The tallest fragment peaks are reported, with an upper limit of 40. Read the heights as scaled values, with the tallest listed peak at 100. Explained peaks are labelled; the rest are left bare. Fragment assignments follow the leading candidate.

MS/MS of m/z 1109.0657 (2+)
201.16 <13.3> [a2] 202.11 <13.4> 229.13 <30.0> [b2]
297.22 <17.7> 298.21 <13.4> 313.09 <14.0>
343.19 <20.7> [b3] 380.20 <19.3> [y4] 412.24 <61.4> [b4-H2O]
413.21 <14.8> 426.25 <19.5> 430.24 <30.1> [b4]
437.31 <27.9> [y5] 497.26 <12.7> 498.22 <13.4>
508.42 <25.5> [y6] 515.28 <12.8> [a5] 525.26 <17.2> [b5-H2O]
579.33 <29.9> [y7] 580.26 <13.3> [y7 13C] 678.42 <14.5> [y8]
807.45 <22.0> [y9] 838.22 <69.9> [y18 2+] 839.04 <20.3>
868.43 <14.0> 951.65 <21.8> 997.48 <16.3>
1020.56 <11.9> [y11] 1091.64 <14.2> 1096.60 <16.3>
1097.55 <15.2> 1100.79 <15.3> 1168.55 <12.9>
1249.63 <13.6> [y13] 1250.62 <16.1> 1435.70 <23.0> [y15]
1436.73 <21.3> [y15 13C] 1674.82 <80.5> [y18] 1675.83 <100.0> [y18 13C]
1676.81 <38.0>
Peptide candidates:
1. VENSIPAAGETQNVEVAAGPAGK(+8) | high, 99%
Modified residues: a heavy SILAC label on K23 | Calculated mass: 2216.1164 Da | Share of listed intensity explained: 67% | Backbone bonds with an ion: 13 of 22 | Source protein: Spliceosome associated factor 3, U4/U6 recycling protein (SART3, Q15020) | Species: Homo sapiens | Precursor neutral mass: 2216.117 Da

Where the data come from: The biological source of the sample is Homo sapiens. Instrument of acquisition: Orbitrap Fusion. Fragment tolerance: 0.5 m/z.